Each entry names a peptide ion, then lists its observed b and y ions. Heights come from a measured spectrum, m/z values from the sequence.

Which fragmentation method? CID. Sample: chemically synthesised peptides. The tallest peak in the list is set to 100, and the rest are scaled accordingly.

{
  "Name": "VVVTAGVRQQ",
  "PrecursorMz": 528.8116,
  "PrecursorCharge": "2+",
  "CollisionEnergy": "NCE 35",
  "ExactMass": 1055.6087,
  "peaks": [[199.144, 20, "b(2)"], [275.135, 7, "y(2)"], [294.167, 7, "y(5)++"], [298.213, 15, "b(3)"], [329.685, 4, "y(6)++"], [380.209, 3, "y(7)++"], [391.748, 7, "b(8)++"], [399.260, 33, "b(4)"], [429.743, 55, "y(8)++"], [431.236, 56, "y(3)"], [455.777, 53, "b(9)++"], [470.297, 60, "b(5)"], [479.277, 27, "y(9)++"], [587.326, 100, "y(5)"], [626.387, 29, "b(7)"], [658.363, 33, "y(6)"], [759.411, 45, "y(7)"], [782.488, 25, "b(8)"], [858.479, 43, "y(8)"], [910.547, 49, "b(9)"]]
}

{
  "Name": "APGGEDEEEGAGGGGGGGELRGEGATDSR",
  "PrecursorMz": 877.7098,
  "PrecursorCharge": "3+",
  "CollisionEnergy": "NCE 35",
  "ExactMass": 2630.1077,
  "peaks": [[262.151, 24, "y(2)"], [412.183, 2, "b(5)"], [527.210, 11, "b(6)"], [531.270, 15, "y(10)++"], [595.792, 4, "y(11)++"], [606.284, 9, "y(6)"], [624.302, 5, "y(12)++"], [652.813, 4, "y(13)++"], [656.252, 9, "b(7)"], [681.324, 7, "y(14)++"], [709.835, 16, "y(15)++"], [735.327, 4, "y(7)"], [738.345, 9, "y(16)++"], [766.856, 24, "y(17)++"], [785.295, 11, "b(8)"], [792.348, 4, "y(8)"], [795.367, 69, "y(18)++"], [830.885, 15, "y(19)++"], [859.396, 87, "y(20)++"], [914.337, 16, "b(9)"], [920.391, 2, "b(21)++"], [923.917, 51, "y(21)++"], [948.449, 4, "y(9)"], [971.359, 2, "b(10)"], [988.439, 42, "y(22)++"], [1013.423, 5, "b(23)++"], [1042.396, 13, "b(11)"], [1052.960, 47, "y(23)++"], [1061.533, 9, "y(10)"], [1099.417, 4, "b(12)"], [1110.473, 51, "y(24)++"], [1156.439, 4, "b(13)"], [1174.995, 11, "y(25)++"], [1185.489, 100, "b(27)++"], [1203.505, 16, "y(26)++"], [1213.460, 4, "b(14)"], [1232.016, 65, "y(27)++"], [1270.482, 2, "b(15)"], [1280.543, 4, "y(28)++"], [1327.503, 4, "b(16)"]]
}

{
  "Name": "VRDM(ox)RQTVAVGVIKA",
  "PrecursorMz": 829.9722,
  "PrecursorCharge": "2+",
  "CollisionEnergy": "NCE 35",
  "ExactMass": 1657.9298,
  "peaks": [[371.204, 44, "b(3)"], [664.859, 22, "b(12)++"], [721.401, 22, "b(13)++"], [780.438, 11, "y(14)++"], [785.448, 100, "b(14)++"], [1288.741, 33, "y(12)"]]
}

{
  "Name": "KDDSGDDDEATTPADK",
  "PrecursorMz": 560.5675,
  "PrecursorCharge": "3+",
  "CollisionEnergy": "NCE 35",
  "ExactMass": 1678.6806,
  "peaks": [[215.618, 1, "y(4)++"], [262.140, 2, "y(2)"], [266.142, 3, "y(5)++"], [316.666, 8, "y(6)++"], [352.185, 11, "y(7)++"], [359.156, 3, "b(3)"], [367.135, 4, "b(7)++"], [416.706, 4, "y(8)++"], [424.649, 10, "b(8)++"], [430.230, 61, "y(4)"], [446.188, 2, "b(4)"], [474.219, 2, "y(9)++"], [489.170, 55, "b(9)++"], [503.210, 3, "b(5)"], [524.689, 100, "b(10)++"], [531.277, 48, "y(5)"], [575.213, 41, "b(11)++"], [618.237, 9, "b(6)"], [625.736, 25, "b(12)++"], [632.325, 79, "y(6)"], [661.273, 1, "y(13)++"], [703.362, 31, "y(7)"], [709.781, 3, "b(14)++"], [733.263, 10, "b(7)"], [767.295, 26, "b(15)++"], [832.405, 3, "y(8)"], [848.290, 25, "b(8)"], [977.333, 25, "b(9)"], [1048.370, 8, "b(10)"], [1149.418, 1, "b(11)"]]
}

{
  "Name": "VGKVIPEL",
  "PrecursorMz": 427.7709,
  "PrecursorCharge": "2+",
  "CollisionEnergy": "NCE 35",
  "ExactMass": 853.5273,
  "peaks": [[132.102, 10, "y(1)"], [261.145, 2, "y(2)"], [285.192, 3, "b(3)"], [297.702, 2, "b(6)++"], [349.726, 15, "y(6)++"], [358.197, 100, "y(3)"], [362.224, 26, "b(7)++"], [384.261, 6, "b(4)"], [471.281, 4, "y(4)"], [497.345, 100, "b(5)"], [570.350, 1, "y(5)"], [594.397, 5, "b(6)"], [698.445, 3, "y(6)"], [723.440, 48, "b(7)"], [755.466, 5, "y(7)"]]
}

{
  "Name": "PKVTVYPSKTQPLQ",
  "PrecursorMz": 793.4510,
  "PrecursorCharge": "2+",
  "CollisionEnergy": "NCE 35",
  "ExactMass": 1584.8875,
  "peaks": [[226.155, 2, "b(2)"], [260.160, 1, "y(2)"], [325.223, 7, "b(3)"], [357.213, 18, "y(3)"], [426.271, 7, "b(4)"], [485.272, 1, "y(4)"], [525.340, 38, "b(5)"], [586.320, 1, "y(5)"], [615.348, 3, "b(11)++"], [663.874, 8, "b(12)++"], [680.877, 2, "y(12)++"], [688.403, 80, "b(6)"], [714.414, 5, "y(6)"], [720.417, 78, "b(13)++"], [744.925, 7, "y(13)++"], [785.456, 6, "b(7)"], [801.446, 3, "y(7)"], [872.488, 2, "b(8)"], [898.499, 100, "y(8)"], [1000.583, 5, "b(9)"], [1061.563, 99, "y(9)"], [1101.630, 2, "b(10)"], [1160.631, 13, "y(10)"], [1229.689, 46, "b(11)"], [1261.679, 20, "y(11)"], [1360.747, 15, "y(12)"], [1439.826, 4, "b(13)"]]
}

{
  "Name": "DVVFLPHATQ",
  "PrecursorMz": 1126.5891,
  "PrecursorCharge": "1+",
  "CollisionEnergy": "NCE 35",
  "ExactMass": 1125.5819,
  "peaks": [[456.220, 2, "y(4)"], [461.239, 1, "b(4)"], [553.273, 44, "y(5)"], [574.324, 2, "b(5)"], [666.357, 7, "y(6)"], [671.376, 5, "b(6)"], [808.435, 7, "b(7)"], [813.425, 7, "y(7)"], [879.472, 26, "b(8)"], [912.494, 5, "y(8)"], [980.520, 100, "b(9)"], [1011.562, 19, "y(9)"]]
}

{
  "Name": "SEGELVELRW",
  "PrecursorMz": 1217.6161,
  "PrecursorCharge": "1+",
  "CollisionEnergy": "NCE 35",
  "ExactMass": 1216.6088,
  "peaks": [[474.282, 28, "y(3)"], [516.230, 2, "b(5)"], [603.325, 2, "y(4)"], [615.298, 2, "b(6)"], [702.393, 2, "y(5)"], [744.341, 3, "b(7)"], [815.477, 53, "y(6)"], [857.425, 2, "b(8)"], [944.520, 2, "y(7)"], [1001.541, 100, "y(8)"], [1013.526, 38, "b(9)"], [1130.584, 2, "y(9)"]]
}

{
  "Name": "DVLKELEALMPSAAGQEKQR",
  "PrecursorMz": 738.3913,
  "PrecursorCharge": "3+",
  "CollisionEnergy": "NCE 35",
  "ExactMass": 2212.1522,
  "peaks": [[215.103, 3, "b(2)"], [228.644, 1, "b(4)++"], [303.178, 3, "y(2)"], [328.187, 3, "b(3)"], [344.690, 3, "y(5)++"], [349.708, 3, "b(6)++"], [373.201, 3, "y(6)++"], [408.720, 3, "y(7)++"], [414.229, 1, "b(7)++"], [431.272, 8, "y(3)"], [444.238, 7, "y(8)++"], [449.748, 5, "b(8)++"], [456.282, 3, "b(4)"], [487.754, 4, "y(9)++"], [506.290, 4, "b(9)++"], [536.281, 59, "y(10)++"], [560.315, 5, "y(4)"], [571.810, 7, "b(10)++"], [585.324, 8, "b(5)"], [601.801, 23, "y(11)++"], [620.336, 5, "b(11)++"], [658.343, 10, "y(12)++"], [663.852, 8, "b(12)++"], [688.374, 14, "y(5)"], [693.862, 30, "y(13)++"], [698.408, 15, "b(6)"], [699.371, 51, "b(13)++"], [745.395, 12, "y(6)"], [758.383, 18, "y(14)++"], [763.400, 5, "b(15)++"], [814.925, 16, "y(15)++"], [816.432, 18, "y(7)"], [827.451, 11, "b(7)"], [879.446, 47, "y(16)++"], [887.469, 15, "y(8)"], [891.951, 8, "b(17)++"], [898.488, 19, "b(8)"], [943.494, 26, "y(17)++"], [955.998, 8, "b(18)++"], [974.501, 11, "y(9)"], [1000.036, 100, "y(18)++"], [1011.572, 23, "b(9)"], [1020.028, 10, "b(19)++"], [1049.570, 5, "y(19)++"], [1071.554, 47, "y(10)"], [1142.613, 15, "b(10)"], [1202.595, 7, "y(11)"]]
}